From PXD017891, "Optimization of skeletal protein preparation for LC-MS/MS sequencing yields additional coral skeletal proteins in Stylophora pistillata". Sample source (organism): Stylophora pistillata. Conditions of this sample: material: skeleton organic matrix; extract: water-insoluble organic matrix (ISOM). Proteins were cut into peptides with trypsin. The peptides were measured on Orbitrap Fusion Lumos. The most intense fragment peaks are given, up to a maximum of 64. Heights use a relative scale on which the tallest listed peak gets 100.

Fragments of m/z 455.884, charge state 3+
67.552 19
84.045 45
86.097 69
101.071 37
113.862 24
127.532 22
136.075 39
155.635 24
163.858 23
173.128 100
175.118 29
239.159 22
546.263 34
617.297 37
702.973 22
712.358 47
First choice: no peptide assigned